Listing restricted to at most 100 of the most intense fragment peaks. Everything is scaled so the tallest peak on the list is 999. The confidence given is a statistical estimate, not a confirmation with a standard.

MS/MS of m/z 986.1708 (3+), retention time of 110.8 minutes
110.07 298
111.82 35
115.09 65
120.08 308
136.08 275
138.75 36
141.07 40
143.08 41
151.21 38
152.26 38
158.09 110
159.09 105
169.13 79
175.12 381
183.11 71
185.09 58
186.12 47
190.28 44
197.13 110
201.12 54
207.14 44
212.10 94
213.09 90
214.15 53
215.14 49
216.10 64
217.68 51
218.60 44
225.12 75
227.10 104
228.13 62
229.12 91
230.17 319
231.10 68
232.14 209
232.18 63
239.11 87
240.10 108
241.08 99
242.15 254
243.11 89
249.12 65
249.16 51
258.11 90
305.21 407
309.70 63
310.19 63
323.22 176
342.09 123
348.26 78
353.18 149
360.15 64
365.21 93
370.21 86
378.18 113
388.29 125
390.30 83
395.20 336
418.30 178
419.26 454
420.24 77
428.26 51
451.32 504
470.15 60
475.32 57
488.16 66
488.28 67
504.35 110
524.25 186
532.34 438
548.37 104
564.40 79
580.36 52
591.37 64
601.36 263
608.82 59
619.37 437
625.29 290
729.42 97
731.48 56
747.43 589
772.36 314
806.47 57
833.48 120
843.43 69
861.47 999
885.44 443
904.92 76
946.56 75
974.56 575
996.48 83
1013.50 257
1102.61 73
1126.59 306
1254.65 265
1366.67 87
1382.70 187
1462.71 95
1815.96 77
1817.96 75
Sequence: [TMTpro]-NLSQNIQEDDLQQLQLFTEYGR [99%]
Mods: a TMTpro tag on the N-terminus; Molecular formula: C122[13C]7H203N33[15N]2O44; Calculated mass: 2955.4899 Da; Intensity explained: 67%; Cleavages seen: 18 of 21; Protein: Atlastin-3 (Atl3, Q91YH5); Residues: 173-194; Protein's organism: Mus musculus; Measured neutral mass: 2955.491 Da; Termini: one end was not made by the enzyme; Order not shown by the fragments: E8-L11
Marked peaks: imm(F) at 120.08, imm(Y) at 136.08, y1-NH3 at 158.09, y1 at 175.12, int(LS-H2O) at 183.11, int(LS) at 201.12, int(TE-H2O) at 213.09, int(IQ-CO) at 214.15, int(SQ) at 216.10, int(NI) at 228.13, int(DL) at 229.12, int(TE) at 231.10, y2 at 232.14, int(QE-H2O) at 240.10, int(IQ) at 242.15, int(QN) at 243.11, int(FT) at 249.12, int(QE) at 258.11, whole tag at 305.21, int(LQQ) at 370.21, y3-NH3 at 378.18, y3 at 395.20, b1 at 419.26, int(QEDD) at 488.16, a2 at 504.35, y4 at 524.25, b2 at 532.34, a3 at 591.37, b3-H2O at 601.36, b3 at 619.37, y5 at 625.29, b4-H2O at 729.42, b4 at 747.43, y6 at 772.36, a5 at 833.48, b5 at 861.47, y7 at 885.44, a6 at 946.56, b6 at 974.56, y8-NH3 at 996.48, y8 at 1013.50, b7 at 1102.61, y9 at 1126.59, y10 at 1254.65, y11 at 1382.70

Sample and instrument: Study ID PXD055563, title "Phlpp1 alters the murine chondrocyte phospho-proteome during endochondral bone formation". Material from Mus musculus was analysed. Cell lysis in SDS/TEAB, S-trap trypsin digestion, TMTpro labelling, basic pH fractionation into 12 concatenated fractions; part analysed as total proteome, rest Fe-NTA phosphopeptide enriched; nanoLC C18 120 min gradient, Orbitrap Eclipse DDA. Sample details: material: chondrocytes; extract: total protein (unenriched); fraction: 10. Digestion enzyme: trypsin.